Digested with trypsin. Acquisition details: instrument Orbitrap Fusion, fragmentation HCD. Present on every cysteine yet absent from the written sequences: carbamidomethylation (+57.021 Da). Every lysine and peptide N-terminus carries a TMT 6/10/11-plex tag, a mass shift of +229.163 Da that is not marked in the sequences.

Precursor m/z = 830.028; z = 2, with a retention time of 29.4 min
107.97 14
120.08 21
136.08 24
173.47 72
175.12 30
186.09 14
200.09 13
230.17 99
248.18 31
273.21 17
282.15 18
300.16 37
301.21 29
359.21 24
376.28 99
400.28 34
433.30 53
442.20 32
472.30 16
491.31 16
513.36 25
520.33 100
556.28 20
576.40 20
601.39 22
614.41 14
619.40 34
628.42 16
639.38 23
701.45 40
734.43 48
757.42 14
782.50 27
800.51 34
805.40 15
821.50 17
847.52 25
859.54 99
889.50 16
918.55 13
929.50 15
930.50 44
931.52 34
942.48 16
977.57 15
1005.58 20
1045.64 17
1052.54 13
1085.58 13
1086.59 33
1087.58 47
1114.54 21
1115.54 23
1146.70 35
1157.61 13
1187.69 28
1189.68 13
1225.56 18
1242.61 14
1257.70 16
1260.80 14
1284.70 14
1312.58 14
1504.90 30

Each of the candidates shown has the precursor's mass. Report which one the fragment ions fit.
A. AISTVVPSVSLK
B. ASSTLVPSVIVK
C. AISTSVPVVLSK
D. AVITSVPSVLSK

AVITSVPSVLSK, choice D. The number of matched b and y ions is 6 for A, 2 for B, 3 for C and 11 for D.

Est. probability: 99%
Fragment annotation: 230.17 [intact tag]; 859.54 [y6]; 376.28 [y1]; 701.45 [b5]; 1146.70 [y9]; 400.28 [b2]; 800.51 [b6]; 301.21 [b1]; 782.50 [b6-18]; 513.36 [b3]; 576.40 [y3]; 273.21 [a1]; 821.50 [prec-17^2]; 1045.64 [y8]; 614.41 [b4]